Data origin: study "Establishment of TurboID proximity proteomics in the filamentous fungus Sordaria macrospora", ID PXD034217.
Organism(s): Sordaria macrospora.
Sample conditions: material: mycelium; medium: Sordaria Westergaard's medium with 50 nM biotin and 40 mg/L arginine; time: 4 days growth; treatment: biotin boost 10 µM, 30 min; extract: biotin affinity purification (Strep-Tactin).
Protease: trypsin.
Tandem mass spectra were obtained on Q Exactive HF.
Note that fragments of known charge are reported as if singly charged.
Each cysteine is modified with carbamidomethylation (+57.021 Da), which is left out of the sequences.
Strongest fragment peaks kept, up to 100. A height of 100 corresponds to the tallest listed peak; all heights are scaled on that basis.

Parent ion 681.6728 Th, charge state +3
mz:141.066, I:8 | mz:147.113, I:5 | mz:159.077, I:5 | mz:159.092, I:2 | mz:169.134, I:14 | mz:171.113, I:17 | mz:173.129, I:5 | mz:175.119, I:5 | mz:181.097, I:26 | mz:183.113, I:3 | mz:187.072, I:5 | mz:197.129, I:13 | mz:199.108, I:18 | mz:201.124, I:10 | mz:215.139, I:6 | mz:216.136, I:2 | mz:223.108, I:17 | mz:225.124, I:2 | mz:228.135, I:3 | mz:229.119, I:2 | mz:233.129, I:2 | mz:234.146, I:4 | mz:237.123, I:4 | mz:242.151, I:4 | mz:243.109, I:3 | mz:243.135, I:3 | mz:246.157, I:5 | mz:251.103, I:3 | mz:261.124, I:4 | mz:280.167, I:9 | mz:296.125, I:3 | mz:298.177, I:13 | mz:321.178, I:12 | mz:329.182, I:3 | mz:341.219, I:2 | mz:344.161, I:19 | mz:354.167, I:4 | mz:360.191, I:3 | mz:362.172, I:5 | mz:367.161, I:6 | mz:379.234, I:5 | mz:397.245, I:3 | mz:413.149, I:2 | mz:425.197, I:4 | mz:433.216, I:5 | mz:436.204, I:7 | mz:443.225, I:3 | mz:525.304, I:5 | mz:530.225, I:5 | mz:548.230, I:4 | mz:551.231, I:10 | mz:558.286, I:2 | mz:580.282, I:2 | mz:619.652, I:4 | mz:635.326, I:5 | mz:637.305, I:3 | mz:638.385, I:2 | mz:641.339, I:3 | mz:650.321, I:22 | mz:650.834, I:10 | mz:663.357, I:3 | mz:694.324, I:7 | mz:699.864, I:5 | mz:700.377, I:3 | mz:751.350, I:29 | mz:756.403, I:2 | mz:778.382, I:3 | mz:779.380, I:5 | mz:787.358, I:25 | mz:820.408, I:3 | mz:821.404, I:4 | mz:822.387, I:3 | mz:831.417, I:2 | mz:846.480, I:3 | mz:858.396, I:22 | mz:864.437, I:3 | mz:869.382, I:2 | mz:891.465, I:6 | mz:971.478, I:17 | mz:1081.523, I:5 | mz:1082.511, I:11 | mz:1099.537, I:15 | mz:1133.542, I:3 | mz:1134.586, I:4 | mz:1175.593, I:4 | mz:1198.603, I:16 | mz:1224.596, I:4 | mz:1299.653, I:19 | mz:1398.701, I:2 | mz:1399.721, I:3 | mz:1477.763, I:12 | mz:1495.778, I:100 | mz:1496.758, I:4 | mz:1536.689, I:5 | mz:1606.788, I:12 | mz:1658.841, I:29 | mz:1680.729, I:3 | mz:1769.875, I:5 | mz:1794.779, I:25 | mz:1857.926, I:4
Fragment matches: 147.113 = y1, 234.146 = y2, 321.178 = y3, 436.204 = y4, 551.231 = y5, 787.358 = y7, 858.396 = y8, 971.478 = y9, 1099.537 = y10, 1198.603 = y11, 1299.653 = y12, 699.864 = y13^2+, 1495.778 = y14, 1658.841 = y15, 619.652 = y17^3+, 187.072 = b2, 548.230 = b5, 216.136 = y2-H2O, 1081.523 = y10-H2O, 1082.511 = y10-NH3, 1477.763 = y14-H2O, 821.404 = y15-NH3^2+, 367.161 = b4-H2O, 530.225 = b5-H2O, 159.077 = a2, 169.134 = internal-PV-CO, 171.113 = internal-PT-CO, 173.129 = internal-VT-CO, 181.097 = internal-PT-H2O, 183.113 = internal-VT-H2O, 197.129 = internal-PV, 199.108 = internal-PT, 201.124 = internal-VT, 228.135 = internal-VQ, 233.129 = internal-YP-CO, 242.151 = internal-QL, 261.124 = internal-YP, 280.167 = internal-PVT-H2O, 298.177 = internal-PVT, 329.182 = internal-TVQ, 341.219 = internal-VQL, 344.161 = internal-PTY-H2O, 360.191 = internal-YPV, 362.172 = internal-PTY, 397.245 = internal-PVTV, 525.304 = internal-PVTVQ, 638.385 = internal-PVTVQL
Peptide: ADPTYPVTVQLAHVDDSSK (prob. 99%)
Elemental formula: C89H139N23O32 | Theoretical neutral mass: 2041.9956 Da | Share of listed intensity explained: 65% | Bond coverage: 15 of 18 | Protein's organism: Sordaria macrospora | Measured neutral mass: 2041.997 Da | Stretches of unproven order: A1-D2, P3-T4, H13-V14